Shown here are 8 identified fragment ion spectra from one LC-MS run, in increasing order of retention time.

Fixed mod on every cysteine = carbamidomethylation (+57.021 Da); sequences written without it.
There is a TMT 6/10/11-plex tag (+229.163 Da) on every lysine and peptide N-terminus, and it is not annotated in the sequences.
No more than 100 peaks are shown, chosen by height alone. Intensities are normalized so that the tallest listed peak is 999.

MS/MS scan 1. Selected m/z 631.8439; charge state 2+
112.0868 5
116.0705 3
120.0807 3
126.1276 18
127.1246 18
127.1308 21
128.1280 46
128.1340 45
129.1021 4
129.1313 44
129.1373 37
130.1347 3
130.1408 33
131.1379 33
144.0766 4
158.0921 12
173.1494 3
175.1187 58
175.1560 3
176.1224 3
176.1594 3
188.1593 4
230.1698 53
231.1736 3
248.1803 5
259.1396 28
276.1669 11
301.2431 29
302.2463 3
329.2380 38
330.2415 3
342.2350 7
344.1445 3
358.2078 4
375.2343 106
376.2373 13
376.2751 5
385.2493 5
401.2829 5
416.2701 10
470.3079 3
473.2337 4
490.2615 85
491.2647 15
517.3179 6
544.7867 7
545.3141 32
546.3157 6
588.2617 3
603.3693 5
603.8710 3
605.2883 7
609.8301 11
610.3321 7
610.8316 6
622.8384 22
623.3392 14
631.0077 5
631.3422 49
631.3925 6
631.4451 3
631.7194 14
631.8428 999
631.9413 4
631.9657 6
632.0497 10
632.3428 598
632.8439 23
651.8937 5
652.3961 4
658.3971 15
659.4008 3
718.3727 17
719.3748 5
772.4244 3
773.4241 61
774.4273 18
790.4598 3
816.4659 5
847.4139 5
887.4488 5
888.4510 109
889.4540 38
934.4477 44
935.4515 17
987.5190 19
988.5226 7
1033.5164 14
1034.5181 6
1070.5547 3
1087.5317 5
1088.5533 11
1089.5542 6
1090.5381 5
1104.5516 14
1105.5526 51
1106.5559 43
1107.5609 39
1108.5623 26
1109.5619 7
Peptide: VSELDDVTR, 0.99
Mass error: +1.2 ppm
Bond coverage: 8 of 8
Observed mass: 1261.673 Da
Fragment annotation:
  175.1187 y1
  276.1669 y2
  375.2343 y3
  490.2615 y4
  605.2883 y5
  718.3727 y6
  847.4139 y7
  934.4477 y8
  329.2380 b1
  416.2701 b2
  545.3141 b3
  658.3971 b4
  773.4241 b5
  888.4510 b6
  987.5190 b7
  158.0921 y1-NH3
  259.1396 y2-NH3
  358.2078 y3-NH3
  473.2337 y4-NH3
  588.2617 y5-NH3
  1070.5547 b8-H2O
  301.2431 a1
  517.3179 a3
  622.8384 p-H2O++
  631.8428 p++
  344.1445 LDD internal
  112.0868 Imm-R-NH3
  230.1698 whole tag
  126.1276 reporter ion
  127.1246 reporter ion
  127.1308 reporter ion
  128.1280 reporter ion
  128.1340 reporter ion
  129.1313 reporter ion
  129.1373 reporter ion
  130.1347 reporter ion
  130.1408 reporter ion
  131.1379 reporter ion
  176.1224 y1 M+1
  231.1736 whole tag M+1
  302.2463 a1 M+1
  330.2415 b1 M+1
  376.2373 y3 M+1
  491.2647 y4 M+1
  546.3157 b3 M+1
  623.3392 p-H2O++ M+1
  659.4008 b4 M+1
  719.3748 y6 M+1
  774.4273 b5 M+1
  889.4540 b6 M+1
  935.4515 y8 M+1
  988.5226 b7 M+1

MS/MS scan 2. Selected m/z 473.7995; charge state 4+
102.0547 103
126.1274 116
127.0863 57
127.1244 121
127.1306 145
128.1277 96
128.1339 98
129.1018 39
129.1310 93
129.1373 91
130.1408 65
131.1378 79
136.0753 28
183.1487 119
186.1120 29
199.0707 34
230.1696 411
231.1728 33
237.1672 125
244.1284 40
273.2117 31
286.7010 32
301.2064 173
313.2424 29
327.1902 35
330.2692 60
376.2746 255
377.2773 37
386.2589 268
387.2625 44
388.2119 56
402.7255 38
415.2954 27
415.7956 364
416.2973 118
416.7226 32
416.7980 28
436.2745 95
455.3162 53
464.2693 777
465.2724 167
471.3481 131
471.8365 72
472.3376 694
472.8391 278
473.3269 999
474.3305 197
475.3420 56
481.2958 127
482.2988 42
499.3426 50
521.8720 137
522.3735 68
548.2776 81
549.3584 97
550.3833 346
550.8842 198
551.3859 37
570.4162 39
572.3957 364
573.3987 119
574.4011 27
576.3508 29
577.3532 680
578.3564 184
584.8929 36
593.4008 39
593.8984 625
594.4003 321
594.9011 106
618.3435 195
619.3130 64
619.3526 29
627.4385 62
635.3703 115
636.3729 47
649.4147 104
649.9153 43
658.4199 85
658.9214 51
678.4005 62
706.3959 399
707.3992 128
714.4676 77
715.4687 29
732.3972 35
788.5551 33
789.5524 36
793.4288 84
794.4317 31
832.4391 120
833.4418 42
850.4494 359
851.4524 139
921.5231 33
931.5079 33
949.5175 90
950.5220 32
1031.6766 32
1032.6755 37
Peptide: AYLESGVIKPK, 0.99
Mass error: -3.3 ppm
Bond coverage: 10 of 10
Observed mass: 1891.169 Da
Fragment annotation:
  376.2746 y1
  237.1672 y2++
  415.7956 y3++
  521.8720 y5++
  550.3833 y6++
  593.8984 y7++
  658.4199 y8++
  301.2064 b1
  464.2693 b2
  577.3532 b3
  706.3959 b4
  793.4288 b5
  850.4494 b6
  949.5175 b7
  455.3162 y2-H2O
  584.8929 y7-H2O++
  649.4147 y8-H2O++
  832.4391 b6-H2O
  931.5079 b7-H2O
  273.2117 a1
  436.2745 a2
  549.3584 a3
  678.4005 a4
  921.5231 a7
  244.1284 SGV internal
  471.3481 IK internal
  570.4162 VIK internal
  627.4385 GVIK internal
  102.0547 Imm-E
  136.0753 Imm-Y
  230.1696 whole tag
  126.1274 reporter ion
  127.1244 reporter ion
  127.1306 reporter ion
  128.1277 reporter ion
  128.1339 reporter ion
  129.1310 reporter ion
  129.1373 reporter ion
  130.1408 reporter ion
  131.1378 reporter ion
  231.1728 whole tag M+1
  377.2773 y1 M+1
  416.2973 y3++ M+1
  416.7980 y3++ M+2
  465.2724 b2 M+1
  522.3735 y5++ M+1
  550.8842 y6++ M+1
  551.3859 y6++ M+2
  578.3564 b3 M+1
  594.4003 y7++ M+1
  594.9011 y7++ M+2
  649.9153 y8-H2O++ M+1
  658.9214 y8++ M+1
  707.3992 b4 M+1
  794.4317 b5 M+1
  833.4418 b6-H2O M+1
  851.4524 b6 M+1
  950.5220 b7 M+1

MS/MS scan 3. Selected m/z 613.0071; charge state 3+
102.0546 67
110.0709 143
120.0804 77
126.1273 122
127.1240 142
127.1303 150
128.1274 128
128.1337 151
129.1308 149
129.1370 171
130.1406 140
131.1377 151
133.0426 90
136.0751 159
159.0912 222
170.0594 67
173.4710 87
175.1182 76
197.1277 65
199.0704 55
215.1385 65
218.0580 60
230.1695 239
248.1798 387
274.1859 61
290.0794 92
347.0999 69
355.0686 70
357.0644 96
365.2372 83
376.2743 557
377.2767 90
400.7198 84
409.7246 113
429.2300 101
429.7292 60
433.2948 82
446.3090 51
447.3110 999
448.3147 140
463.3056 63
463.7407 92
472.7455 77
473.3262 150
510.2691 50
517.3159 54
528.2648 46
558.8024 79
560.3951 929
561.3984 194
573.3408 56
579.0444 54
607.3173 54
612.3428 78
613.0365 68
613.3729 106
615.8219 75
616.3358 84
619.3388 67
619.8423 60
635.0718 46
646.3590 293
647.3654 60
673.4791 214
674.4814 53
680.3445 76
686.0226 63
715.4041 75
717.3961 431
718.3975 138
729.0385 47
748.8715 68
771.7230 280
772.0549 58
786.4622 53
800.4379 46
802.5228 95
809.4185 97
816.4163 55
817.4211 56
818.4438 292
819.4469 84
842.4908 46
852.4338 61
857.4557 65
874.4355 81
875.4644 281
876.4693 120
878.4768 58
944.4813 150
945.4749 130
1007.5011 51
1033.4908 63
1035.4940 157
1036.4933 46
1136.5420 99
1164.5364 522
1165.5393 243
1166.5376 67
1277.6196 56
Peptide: SLSEATGCEILAK, 0.99
Mass error: -4.0 ppm
Bond coverage: 10 of 12
Observed mass: 1835.999 Da
Fragment annotation:
  376.2743 y1
  447.3110 y2
  560.3951 y3
  673.4791 y4
  802.5228 y5
  517.3159 b3
  646.3590 b4
  717.3961 b5
  818.4438 b6
  875.4644 b7
  1035.4940 b8
  1164.5364 b9
  1277.6196 b10
  800.4379 b6-H2O
  857.4557 b7-H2O
  1007.5011 a8
  1136.5420 a9
  218.0580 GC internal
  290.0794 CE internal
  347.0999 GCE internal
  102.0546 Imm-E
  133.0426 Imm-C(cam)
  230.1695 whole tag
  126.1273 reporter ion
  127.1240 reporter ion
  127.1303 reporter ion
  128.1274 reporter ion
  128.1337 reporter ion
  129.1308 reporter ion
  129.1370 reporter ion
  130.1406 reporter ion
  131.1377 reporter ion
  377.2767 y1 M+1
  448.3147 y2 M+1
  561.3984 y3 M+1
  647.3654 b4 M+1
  674.4814 y4 M+1
  718.3975 b5 M+1
  819.4469 b6 M+1
  876.4693 b7 M+1
  1036.4933 b8 M+1
  1165.5393 b9 M+1
  1166.5376 b9 M+2

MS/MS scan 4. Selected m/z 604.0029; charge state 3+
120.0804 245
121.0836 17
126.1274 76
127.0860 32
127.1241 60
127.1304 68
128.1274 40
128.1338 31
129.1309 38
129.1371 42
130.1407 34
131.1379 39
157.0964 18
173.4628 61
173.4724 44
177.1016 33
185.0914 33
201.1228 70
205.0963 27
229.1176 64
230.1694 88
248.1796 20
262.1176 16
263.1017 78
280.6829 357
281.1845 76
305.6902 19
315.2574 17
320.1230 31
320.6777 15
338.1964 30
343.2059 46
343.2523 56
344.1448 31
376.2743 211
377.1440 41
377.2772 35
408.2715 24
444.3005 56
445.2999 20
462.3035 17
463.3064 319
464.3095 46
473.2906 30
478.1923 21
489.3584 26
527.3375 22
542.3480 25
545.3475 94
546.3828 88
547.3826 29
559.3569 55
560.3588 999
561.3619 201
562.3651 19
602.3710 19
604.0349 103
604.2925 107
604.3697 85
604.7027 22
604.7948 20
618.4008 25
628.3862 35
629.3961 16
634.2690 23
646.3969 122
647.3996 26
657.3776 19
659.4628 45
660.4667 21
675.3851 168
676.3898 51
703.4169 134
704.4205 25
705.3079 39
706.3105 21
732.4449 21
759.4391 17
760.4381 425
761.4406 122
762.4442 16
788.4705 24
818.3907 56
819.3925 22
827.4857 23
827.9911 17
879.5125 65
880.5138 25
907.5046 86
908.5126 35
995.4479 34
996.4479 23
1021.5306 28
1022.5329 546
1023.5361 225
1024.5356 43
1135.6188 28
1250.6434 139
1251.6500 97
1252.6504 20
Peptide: ITTTGGFDLDPSK, 0.99
Mass error: -3.1 ppm
Bond coverage: 12 of 12
Observed mass: 1808.987 Da
Fragment annotation:
  376.2743 y1
  463.3064 y2
  560.3588 y3
  280.6829 y3++
  675.3851 y4
  338.1964 y4++
  788.4705 y5
  343.2523 b1
  444.3005 b2
  545.3475 b3
  646.3969 b4
  703.4169 b5
  760.4381 b6
  907.5046 b7
  1022.5329 b8
  1135.6188 b9
  1250.6434 b10
  542.3480 y3-H2O
  657.3776 y4-H2O
  527.3375 b3-H2O
  628.3862 b4-H2O
  315.2574 a1
  618.4008 a4
  732.4449 a6
  879.5125 a7
  157.0964 PS-CO internal
  177.1016 GF-CO internal
  185.0914 PS internal
  201.1228 DL-CO internal
  205.0963 GF internal
  229.1176 DL internal
  262.1176 GGF internal
  263.1017 FD internal
  320.1230 GFD internal
  344.1448 DLD internal
  377.1440 GGFD internal
  120.0804 Imm-F
  230.1694 whole tag
  126.1274 reporter ion
  127.1241 reporter ion
  127.1304 reporter ion
  128.1274 reporter ion
  128.1338 reporter ion
  129.1309 reporter ion
  129.1371 reporter ion
  130.1407 reporter ion
  131.1379 reporter ion
  121.0836 Imm-F M+1
  281.1845 y3++ M+1
  377.2772 y1 M+1
  445.2999 b2 M+1
  464.3095 y2 M+1
  561.3619 y3 M+1
  562.3651 y3 M+2
  647.3996 b4 M+1
  676.3898 y4 M+1
  704.4205 b5 M+1
  761.4406 b6 M+1
  762.4442 b6 M+2
  880.5138 a7 M+1
  908.5126 b7 M+1
  1023.5361 b8 M+1
  1024.5356 b8 M+2
  1251.6500 b10 M+1
  1252.6504 b10 M+2

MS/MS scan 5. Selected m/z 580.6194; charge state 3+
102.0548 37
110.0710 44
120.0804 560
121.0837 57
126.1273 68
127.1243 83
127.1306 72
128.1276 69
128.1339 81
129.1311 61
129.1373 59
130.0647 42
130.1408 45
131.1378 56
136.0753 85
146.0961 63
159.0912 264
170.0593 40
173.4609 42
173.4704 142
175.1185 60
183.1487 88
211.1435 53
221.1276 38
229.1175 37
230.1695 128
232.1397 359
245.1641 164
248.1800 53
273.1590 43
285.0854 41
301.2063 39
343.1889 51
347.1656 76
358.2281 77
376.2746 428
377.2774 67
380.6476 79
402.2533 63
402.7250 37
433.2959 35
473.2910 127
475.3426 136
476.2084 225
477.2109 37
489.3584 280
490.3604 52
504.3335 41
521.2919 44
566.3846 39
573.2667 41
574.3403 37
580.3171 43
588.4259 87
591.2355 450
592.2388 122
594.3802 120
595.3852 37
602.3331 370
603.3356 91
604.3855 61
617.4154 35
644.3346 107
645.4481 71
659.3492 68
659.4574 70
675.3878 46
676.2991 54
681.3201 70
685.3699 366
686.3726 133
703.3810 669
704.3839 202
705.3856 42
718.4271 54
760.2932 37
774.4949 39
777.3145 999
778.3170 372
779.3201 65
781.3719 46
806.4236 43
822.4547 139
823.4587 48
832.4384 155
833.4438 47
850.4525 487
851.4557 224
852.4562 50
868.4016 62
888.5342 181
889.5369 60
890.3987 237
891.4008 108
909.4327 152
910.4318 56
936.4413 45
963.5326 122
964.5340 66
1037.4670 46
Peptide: ATAETFIWDEDGR, 0.99
Mass error: -0.1 ppm
Bond coverage: 12 of 12
Observed mass: 1738.836 Da
Fragment annotation:
  175.1185 y1
  232.1397 y2
  347.1656 y3
  476.2084 y4
  591.2355 y5
  777.3145 y6
  890.3987 y7
  1037.4670 y8
  301.2063 b1
  402.2533 b2
  473.2910 b3
  602.3331 b4
  703.3810 b5
  850.4525 b6
  963.5326 b7
  760.2932 y6-NH3
  380.6476 y6-NH3++
  685.3699 b5-H2O
  832.4384 b6-H2O
  574.3403 a4
  675.3878 a5
  822.4547 a6
  102.0548 Imm-E
  120.0804 Imm-F
  159.0912 Imm-W
  230.1695 whole tag
  126.1273 reporter ion
  127.1243 reporter ion
  127.1306 reporter ion
  128.1276 reporter ion
  128.1339 reporter ion
  129.1311 reporter ion
  129.1373 reporter ion
  130.1408 reporter ion
  131.1378 reporter ion
  121.0837 Imm-F M+1
  477.2109 y4 M+1
  592.2388 y5 M+1
  603.3356 b4 M+1
  686.3726 b5-H2O M+1
  704.3839 b5 M+1
  705.3856 b5 M+2
  778.3170 y6 M+1
  779.3201 y6 M+2
  823.4587 a6 M+1
  833.4438 b6-H2O M+1
  851.4557 b6 M+1
  852.4562 b6 M+2
  891.4008 y7 M+1
  964.5340 b7 M+1

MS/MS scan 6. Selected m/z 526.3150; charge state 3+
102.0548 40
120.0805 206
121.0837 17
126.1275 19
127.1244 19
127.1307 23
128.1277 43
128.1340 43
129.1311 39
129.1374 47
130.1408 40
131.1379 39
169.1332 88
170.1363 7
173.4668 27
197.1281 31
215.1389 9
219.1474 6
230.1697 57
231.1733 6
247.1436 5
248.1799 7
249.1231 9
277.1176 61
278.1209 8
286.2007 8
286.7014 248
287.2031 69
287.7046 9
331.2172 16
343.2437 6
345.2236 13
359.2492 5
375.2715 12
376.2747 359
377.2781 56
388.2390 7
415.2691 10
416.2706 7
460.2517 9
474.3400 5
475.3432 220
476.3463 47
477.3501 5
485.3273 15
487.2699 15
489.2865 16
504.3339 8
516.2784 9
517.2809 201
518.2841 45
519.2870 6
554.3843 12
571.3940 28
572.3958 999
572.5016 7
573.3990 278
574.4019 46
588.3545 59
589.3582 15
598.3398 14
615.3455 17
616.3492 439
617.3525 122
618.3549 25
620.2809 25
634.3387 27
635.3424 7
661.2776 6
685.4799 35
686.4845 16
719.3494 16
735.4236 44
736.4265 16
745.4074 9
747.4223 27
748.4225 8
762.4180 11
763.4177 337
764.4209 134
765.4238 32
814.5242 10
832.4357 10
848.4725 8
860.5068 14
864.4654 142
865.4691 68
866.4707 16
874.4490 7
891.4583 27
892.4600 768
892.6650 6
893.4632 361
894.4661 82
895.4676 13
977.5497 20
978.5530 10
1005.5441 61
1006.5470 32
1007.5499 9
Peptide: TGEVFEIPVK, 0.99
Mass error: -2.9 ppm
Bond coverage: 9 of 9
Observed mass: 1575.923 Da
Fragment annotation:
  376.2747 y1
  475.3432 y2
  572.3958 y3
  286.7014 y3++
  685.4799 y4
  343.2437 y4++
  814.5242 y5
  331.2172 b1
  388.2390 b2
  517.2809 b3
  616.3492 b4
  763.4177 b5
  892.4600 b6
  1005.5441 b7
  359.2492 y1-NH3
  554.3843 y3-H2O
  615.3455 y9-NH3++
  598.3398 b4-H2O
  745.4074 b5-H2O
  874.4490 b6-H2O
  489.2865 a3
  588.3545 a4
  735.4236 a5
  864.4654 a6
  977.5497 a7
  169.1332 PV-CO internal
  197.1281 PV internal
  219.1474 VF-CO internal
  247.1436 VF internal
  249.1231 FE-CO internal
  277.1176 FE internal
  102.0548 Imm-E
  120.0805 Imm-F
  230.1697 whole tag
  126.1275 reporter ion
  127.1244 reporter ion
  127.1307 reporter ion
  128.1277 reporter ion
  128.1340 reporter ion
  129.1311 reporter ion
  129.1374 reporter ion
  130.1408 reporter ion
  131.1379 reporter ion
  121.0837 Imm-F M+1
  170.1363 PV-CO internal M+1
  231.1733 whole tag M+1
  278.1209 FE internal M+1
  287.2031 y3++ M+1
  287.7046 y3++ M+2
  377.2781 y1 M+1
  476.3463 y2 M+1
  477.3501 y2 M+2
  518.2841 b3 M+1
  519.2870 b3 M+2
  573.3990 y3 M+1
  574.4019 y3 M+2
  589.3582 a4 M+1
  617.3525 b4 M+1
  618.3549 b4 M+2
  686.4845 y4 M+1
  736.4265 a5 M+1
  764.4209 b5 M+1
  765.4238 b5 M+2
  865.4691 a6 M+1
  866.4707 a6 M+2
  893.4632 b6 M+1
  894.4661 b6 M+2
  895.4676 b6 M+3
  978.5530 a7 M+1
  1006.5470 b7 M+1
  1007.5499 b7 M+2

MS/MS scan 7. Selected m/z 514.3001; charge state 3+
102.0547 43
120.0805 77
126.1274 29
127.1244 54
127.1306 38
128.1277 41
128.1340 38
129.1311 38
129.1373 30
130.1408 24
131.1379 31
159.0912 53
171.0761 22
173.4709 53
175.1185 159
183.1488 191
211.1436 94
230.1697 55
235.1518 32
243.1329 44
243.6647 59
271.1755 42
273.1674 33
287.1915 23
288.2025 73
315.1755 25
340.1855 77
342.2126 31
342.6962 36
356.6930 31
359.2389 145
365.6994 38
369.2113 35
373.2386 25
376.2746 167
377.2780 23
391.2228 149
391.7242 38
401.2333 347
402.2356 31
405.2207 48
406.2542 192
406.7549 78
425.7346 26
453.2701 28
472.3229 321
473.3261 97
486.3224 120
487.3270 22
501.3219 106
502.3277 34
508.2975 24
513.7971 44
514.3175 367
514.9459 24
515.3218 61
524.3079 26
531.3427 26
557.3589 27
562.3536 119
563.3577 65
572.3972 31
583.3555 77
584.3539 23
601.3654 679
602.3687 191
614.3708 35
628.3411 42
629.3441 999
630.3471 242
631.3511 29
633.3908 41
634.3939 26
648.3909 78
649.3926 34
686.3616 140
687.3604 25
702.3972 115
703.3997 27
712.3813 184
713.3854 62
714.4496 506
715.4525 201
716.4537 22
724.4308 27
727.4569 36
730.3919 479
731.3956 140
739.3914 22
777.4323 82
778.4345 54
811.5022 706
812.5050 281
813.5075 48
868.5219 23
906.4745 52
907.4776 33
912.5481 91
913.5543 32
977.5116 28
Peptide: GNIDTPLELAIR, 0.99
Mass error: -2.5 ppm
Bond coverage: 10 of 11
Observed mass: 1539.878 Da
Fragment annotation:
  175.1185 y1
  288.2025 y2
  359.2389 y3
  472.3229 y4
  601.3654 y5
  714.4496 y6
  811.5022 y7
  406.2542 y7++
  912.5481 y8
  287.1915 b1
  401.2333 b2
  629.3441 b4
  730.3919 b5
  271.1755 y2-NH3
  342.2126 y3-NH3
  583.3555 y5-H2O
  712.3813 b5-H2O
  373.2386 a2
  486.3224 a3
  702.3972 a5
  508.2975 p-H2O+++
  183.1488 PL-CO internal
  211.1436 PL internal
  243.1329 LE internal
  340.1855 PLE internal
  453.2701 PLEL internal
  524.3079 PLELA internal
  102.0547 Imm-E
  230.1697 whole tag
  126.1274 reporter ion
  127.1244 reporter ion
  127.1306 reporter ion
  128.1277 reporter ion
  128.1340 reporter ion
  129.1311 reporter ion
  129.1373 reporter ion
  130.1408 reporter ion
  131.1379 reporter ion
  402.2356 b2 M+1
  406.7549 y7++ M+1
  473.3261 y4 M+1
  487.3270 a3 M+1
  584.3539 y5-H2O M+1
  602.3687 y5 M+1
  630.3471 b4 M+1
  631.3511 b4 M+2
  703.3997 a5 M+1
  713.3854 b5-H2O M+1
  715.4525 y6 M+1
  716.4537 y6 M+2
  731.3956 b5 M+1
  812.5050 y7 M+1
  813.5075 y7 M+2
  913.5543 y8 M+1

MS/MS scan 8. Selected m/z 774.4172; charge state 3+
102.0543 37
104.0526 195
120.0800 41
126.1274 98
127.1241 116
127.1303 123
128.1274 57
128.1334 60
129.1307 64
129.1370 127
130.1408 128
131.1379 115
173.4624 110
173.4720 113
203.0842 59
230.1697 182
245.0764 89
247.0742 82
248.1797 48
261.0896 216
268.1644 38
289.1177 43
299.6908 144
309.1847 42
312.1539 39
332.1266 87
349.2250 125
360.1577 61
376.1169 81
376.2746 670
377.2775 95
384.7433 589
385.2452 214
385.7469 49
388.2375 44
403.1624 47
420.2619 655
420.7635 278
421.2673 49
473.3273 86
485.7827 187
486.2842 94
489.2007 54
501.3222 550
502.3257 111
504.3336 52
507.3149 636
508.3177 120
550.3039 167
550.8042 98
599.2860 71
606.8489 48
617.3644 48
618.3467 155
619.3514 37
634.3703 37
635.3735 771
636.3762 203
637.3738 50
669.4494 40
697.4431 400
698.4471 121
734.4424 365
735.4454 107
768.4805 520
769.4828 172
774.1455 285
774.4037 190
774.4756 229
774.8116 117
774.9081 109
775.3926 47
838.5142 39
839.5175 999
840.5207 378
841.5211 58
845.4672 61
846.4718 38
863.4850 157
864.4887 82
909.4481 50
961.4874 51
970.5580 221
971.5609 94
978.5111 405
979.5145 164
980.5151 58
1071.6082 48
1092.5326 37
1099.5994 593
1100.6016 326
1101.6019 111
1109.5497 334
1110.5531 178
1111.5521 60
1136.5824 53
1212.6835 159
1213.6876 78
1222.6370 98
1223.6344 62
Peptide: TGIPVAAMEIMDEVQMK, 0.99
Mass error: +2.2 ppm
Bond coverage: 14 of 16
Observed mass: 2320.230 Da
Fragment annotation:
  376.2746 y1
  507.3149 y2
  635.3735 y3
  734.4424 y4
  863.4850 y5
  978.5111 y6
  1109.5497 y7
  1222.6370 y8
  388.2375 b2
  501.3222 b3
  697.4431 b5
  768.4805 b6
  839.5175 b7
  970.5580 b8
  1099.5994 b9
  1212.6835 b10
  617.3644 y3-H2O
  618.3467 y3-NH3
  845.4672 y5-H2O
  961.4874 y6-NH3
  1092.5326 y7-NH3
  473.3273 a3
  669.4494 a5
  1071.6082 a9
  203.0842 AM internal
  245.0764 DE internal
  247.0742 MD internal
  261.0896 ME internal
  268.1644 GIP internal
  332.1266 AME internal
  360.1577 IMD internal
  376.1169 MDE internal
  403.1624 AAME internal
  489.2007 EIMD internal
  599.2860 PVAAME internal
  102.0543 Imm-E
  104.0526 Imm-M
  230.1697 whole tag
  126.1274 reporter ion
  127.1241 reporter ion
  127.1303 reporter ion
  128.1274 reporter ion
  128.1334 reporter ion
  129.1307 reporter ion
  129.1370 reporter ion
  130.1408 reporter ion
  131.1379 reporter ion
  377.2775 y1 M+1
  502.3257 b3 M+1
  508.3177 y2 M+1
  619.3514 y3-NH3 M+1
  636.3762 y3 M+1
  637.3738 y3 M+2
  698.4471 b5 M+1
  735.4454 y4 M+1
  769.4828 b6 M+1
  840.5207 b7 M+1
  841.5211 b7 M+2
  846.4718 y5-H2O M+1
  864.4887 y5 M+1
  971.5609 b8 M+1
  979.5145 y6 M+1
  980.5151 y6 M+2
  1100.6016 b9 M+1
  1101.6019 b9 M+2
  1110.5531 y7 M+1
  1111.5521 y7 M+2
  1213.6876 b10 M+1
  1223.6344 y8 M+1

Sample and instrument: The sample material stems from Thermochaetoides thermophila. Sample details: strain: CGMCC 3.17990; material: mycelium; medium: CCM medium; time: 3 days growth; temperature: 30, 50 and 55 °C mixed in one TMT set; fraction: 2. Proteolytic enzyme: trypsin. The mass spectrometer used was Q Exactive Plus, with HCD as the fragmentation method.